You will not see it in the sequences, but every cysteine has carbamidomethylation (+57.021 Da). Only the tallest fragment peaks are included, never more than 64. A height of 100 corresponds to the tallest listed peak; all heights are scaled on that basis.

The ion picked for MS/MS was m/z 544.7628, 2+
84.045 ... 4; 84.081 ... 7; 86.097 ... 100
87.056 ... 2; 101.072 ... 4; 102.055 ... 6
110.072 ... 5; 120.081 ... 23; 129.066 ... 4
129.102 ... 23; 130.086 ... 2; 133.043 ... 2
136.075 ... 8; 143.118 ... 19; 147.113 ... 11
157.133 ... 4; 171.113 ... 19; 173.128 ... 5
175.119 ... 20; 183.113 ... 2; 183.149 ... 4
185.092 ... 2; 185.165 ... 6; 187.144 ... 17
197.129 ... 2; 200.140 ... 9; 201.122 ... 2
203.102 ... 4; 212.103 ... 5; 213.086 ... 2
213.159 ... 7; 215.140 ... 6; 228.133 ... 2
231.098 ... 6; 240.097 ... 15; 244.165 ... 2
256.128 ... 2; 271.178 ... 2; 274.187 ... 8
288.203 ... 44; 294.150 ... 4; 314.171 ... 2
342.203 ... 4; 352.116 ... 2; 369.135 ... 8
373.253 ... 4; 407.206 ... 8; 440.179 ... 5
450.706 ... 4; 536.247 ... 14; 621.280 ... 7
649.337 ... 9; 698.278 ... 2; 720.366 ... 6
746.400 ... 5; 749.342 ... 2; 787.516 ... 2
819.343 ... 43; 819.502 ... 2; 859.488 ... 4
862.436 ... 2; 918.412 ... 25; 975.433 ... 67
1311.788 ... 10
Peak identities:
175.12,y(1) +R
407.21,y(3) +TM
536.25,y(4) +E
649.34,y(5) +L
720.37,y(6) +A
240.10,b(2) +[Gln->pyro-Glu]-QQ
369.14,b(3) +E
440.18,b(4) +A
352.12,b(3)-NH3
84.05,a(1)
212.10,a(2)
314.17,internal-EAL
86.10,immonium L/I
101.07,immonium Q
102.06,immonium E
Candidate sequences:
  [Gln->pyro-Glu]-QQEALETMR (confidence 0.90)
Chemical formula: C44H73N13O17S | Precursor error: +13.1 ppm | Intensity explained: 31% | Observed mass: 1087.511 Da

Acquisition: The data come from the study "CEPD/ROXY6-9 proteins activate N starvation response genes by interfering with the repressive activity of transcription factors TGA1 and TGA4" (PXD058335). The biological source of the sample is Arabidopsis thaliana. Experimental condition: strain: Col-0; material: root; treatment: biotin 150 µM, 1 h; extract: streptavidin pull-down of biotinylated proteins. Enzyme: trypsin. The data come from Q Exactive HF. The software merged each recognised isotope cluster into one peak at charge 1.